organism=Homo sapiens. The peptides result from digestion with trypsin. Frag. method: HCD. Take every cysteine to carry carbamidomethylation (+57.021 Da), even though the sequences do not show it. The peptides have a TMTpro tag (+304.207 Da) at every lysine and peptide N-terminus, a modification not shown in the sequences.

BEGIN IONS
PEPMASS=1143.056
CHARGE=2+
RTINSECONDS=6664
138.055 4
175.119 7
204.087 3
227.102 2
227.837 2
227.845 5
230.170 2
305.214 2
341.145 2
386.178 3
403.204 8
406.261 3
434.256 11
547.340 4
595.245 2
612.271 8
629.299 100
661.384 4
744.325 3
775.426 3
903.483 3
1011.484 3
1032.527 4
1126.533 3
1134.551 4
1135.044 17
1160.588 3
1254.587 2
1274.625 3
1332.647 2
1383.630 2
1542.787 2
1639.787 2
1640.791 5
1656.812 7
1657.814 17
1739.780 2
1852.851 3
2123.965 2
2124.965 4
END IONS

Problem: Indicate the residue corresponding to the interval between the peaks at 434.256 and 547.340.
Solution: The spacing of 113.084 matches leucine or isoleucine (L/I), whose residue mass is 113.084.

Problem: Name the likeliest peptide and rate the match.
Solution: ELNNQEQNGPIDPENNR, almost certain, 99%

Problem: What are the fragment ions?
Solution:
* 175.12 = y1
* 227.10 = int PE
* 305.21 = intact tag
* 341.15 = int PEN
* 386.18 = y3-NH3
* 403.20 = y3
* 406.26 = a1
* 434.26 = b1
* 547.34 = b2
* 612.27 = y5-NH3
* 629.30 = y5
* 661.38 = b3
* 744.33 = y6
* 775.43 = b4
* 903.48 = b5
* 1011.48 = y9
* 1032.53 = b6
* 1134.55 = prec-NH3(2+)
* 1160.59 = b7
* 1274.63 = b8
* 1639.79 = b12-NH3
* 1656.81 = b12

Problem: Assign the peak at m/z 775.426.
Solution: The signal at m/z 775.426 corresponds to b4, namely the first 4 residues (ELNN), charge 1+.

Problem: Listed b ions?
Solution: b1, b2, b3, b4, b5, b6, b7, b8 and b12.

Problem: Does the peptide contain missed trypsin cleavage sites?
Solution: No site was missed.